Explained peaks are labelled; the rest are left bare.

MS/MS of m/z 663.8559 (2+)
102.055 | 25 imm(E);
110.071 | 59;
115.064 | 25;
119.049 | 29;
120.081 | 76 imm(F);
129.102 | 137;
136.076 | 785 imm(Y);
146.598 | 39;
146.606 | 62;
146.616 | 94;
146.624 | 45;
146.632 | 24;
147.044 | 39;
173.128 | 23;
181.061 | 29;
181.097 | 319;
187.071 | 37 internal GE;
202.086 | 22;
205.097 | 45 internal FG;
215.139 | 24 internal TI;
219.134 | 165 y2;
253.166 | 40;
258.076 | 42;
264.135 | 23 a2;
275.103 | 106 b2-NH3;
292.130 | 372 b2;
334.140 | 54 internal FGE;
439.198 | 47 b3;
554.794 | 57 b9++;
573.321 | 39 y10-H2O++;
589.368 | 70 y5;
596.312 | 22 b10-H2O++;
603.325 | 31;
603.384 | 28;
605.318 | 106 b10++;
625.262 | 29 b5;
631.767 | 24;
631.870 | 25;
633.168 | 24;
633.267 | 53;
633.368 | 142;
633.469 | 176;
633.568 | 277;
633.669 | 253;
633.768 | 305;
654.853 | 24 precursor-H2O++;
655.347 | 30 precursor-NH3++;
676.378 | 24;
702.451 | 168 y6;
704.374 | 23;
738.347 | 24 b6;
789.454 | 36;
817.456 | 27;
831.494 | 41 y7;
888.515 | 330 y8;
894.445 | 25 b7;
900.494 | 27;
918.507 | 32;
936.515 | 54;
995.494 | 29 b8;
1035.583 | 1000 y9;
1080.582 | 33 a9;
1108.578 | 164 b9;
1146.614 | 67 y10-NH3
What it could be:
* YQFGEIRTITV	99%
PTMs: none
Formula: C61H95N15O18
Mass error: -0.5 ppm
Explained intensity: 61%
Protein: Pre-mRNA-splicing factor RBM22 (RBM22, Q9NW64)
Protein positions: 253-263
Residues whose order the peaks leave open: Y1-Q2

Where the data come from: Derived from Homo sapiens. Sample conditions: run type: fraction series; strain: SK-N-MC expressing HLA-A*02:01; material: cells; health: Ewing sarcoma; treatment: interferon gamma; dose: 100 IU/mL; time: 24 h; extract: HLA class I peptides (bb7.2 immunoprecipitation); fraction: 6. These peptides were analyzed without prior protease digestion. Instrument = Orbitrap Fusion; fragmentation = HCD.